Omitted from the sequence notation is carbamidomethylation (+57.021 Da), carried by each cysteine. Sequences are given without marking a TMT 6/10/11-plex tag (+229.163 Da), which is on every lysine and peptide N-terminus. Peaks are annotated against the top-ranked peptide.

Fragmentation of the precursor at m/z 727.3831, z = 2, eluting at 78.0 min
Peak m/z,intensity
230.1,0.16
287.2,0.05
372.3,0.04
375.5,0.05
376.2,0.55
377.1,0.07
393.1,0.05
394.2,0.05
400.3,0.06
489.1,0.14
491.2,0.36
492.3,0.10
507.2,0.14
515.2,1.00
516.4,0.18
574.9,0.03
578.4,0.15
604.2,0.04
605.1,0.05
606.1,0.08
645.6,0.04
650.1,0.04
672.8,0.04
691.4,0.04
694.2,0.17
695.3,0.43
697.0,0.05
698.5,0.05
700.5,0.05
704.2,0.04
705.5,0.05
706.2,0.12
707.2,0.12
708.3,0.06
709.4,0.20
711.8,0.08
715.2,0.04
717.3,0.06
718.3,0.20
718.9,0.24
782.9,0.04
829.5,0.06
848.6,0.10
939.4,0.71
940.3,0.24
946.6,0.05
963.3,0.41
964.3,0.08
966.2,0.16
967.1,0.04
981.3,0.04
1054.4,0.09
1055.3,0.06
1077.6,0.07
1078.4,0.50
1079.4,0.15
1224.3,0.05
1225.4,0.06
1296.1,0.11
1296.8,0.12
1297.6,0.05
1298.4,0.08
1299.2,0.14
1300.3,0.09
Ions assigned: 287.2 -> b1, 372.3 -> a2, 376.2 -> y1, 377.1 -> y1 iso1, 491.2 -> y2, 492.3 -> y2 iso1, 515.2 -> b3, 516.4 -> b3 iso1, 606.1 -> y3, 691.4 -> a5, 717.3 -> y4-H2O, 939.4 -> y6, 940.3 -> y6 iso1, 963.3 -> b7, 964.3 -> b7 iso1, 1054.4 -> y7, 1055.3 -> y7 iso1, 1078.4 -> b8, 1079.4 -> b8 iso1
Possible peptides:
1. GLDGFEDDK	99%
Modified residues: only the fixed ones
Precursor error: +1.0 ppm
Explained intensity: 54%
Backbone bonds with an ion: 6 of 8
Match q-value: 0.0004
Protein match: GRB10-interacting GYF protein 1 (Gigyf1, Q99MR1)
Residues: 278-286
Residues whose order the peaks leave open: G4-E6

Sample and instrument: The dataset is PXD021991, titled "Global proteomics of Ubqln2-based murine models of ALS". Organisms in this study: Homo sapiens and Mus musculus. Experimental condition: material: hippocampus; tmt channels: Ubqln2 knockout and wild type littermates mixed; method: TMT10-plex SPS-MS3, Orbitrap Fusion; fraction: 9. The sample was digested using trypsin. The spectra were recorded with CID fragmentation. Fragment masses are of low resolution, good to about 0.5 m/z.